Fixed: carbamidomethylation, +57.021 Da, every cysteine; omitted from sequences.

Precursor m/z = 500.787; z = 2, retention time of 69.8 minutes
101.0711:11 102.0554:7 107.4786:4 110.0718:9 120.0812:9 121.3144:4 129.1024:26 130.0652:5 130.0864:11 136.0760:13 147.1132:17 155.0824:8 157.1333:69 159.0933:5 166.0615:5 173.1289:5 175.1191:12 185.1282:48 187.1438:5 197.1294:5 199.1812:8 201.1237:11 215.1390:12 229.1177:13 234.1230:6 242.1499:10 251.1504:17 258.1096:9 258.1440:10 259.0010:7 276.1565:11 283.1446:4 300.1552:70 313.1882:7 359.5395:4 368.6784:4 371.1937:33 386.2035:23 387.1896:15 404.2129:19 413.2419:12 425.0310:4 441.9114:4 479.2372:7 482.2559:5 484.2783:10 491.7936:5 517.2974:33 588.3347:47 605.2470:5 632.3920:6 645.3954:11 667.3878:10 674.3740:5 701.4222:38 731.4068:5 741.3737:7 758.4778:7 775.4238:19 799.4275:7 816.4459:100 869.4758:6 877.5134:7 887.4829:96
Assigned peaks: 147.1132 [y1]; 276.1565 [y2]; 404.2129 [y3]; 517.2974 [y4]; 588.3347 [y5]; 701.4222 [y6]; 816.4459 [y7]; 887.4829 [y8]; 185.1282 [b2]; 300.1552 [b3]; 413.2419 [b4]; 484.2783 [b5]; 129.1024 [y1-H2O]; 130.0864 [y1-NH3]; 258.1440 [y2-H2O]; 386.2035 [y3-H2O]; 387.1896 [y3-NH3]; 799.4275 [y7-NH3]; 869.4758 [y8-H2O]; 157.1333 [a2]; 201.1237 [internal-DL-CO]; 229.1177 [internal-DL]; 242.1499 [internal-LQ]; 258.1096 [internal-QE]; 313.1882 [internal-ALQ]; 371.1937 [internal-LQE]; 101.0711 [immonium Q]; 102.0554 [immonium E]
Best candidate: IADLALQEK 0.99
PTMs: none
Explained intensity: 75%
Backbone bonds with an ion: 8 of 8
Protein: ATPase expression protein 2, mitochondrial (AEP2, P22136)
Position in protein: 303-311
Species: Saccharomyces cerevisiae
Order not fixed by the main ion series: none

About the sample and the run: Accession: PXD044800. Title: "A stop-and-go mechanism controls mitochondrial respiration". The sample derives from Saccharomyces cerevisiae. Recorded for this sample: material: mitochondria. Cleavage enzyme: trypsin. Recorded on Orbitrap Exploris 480.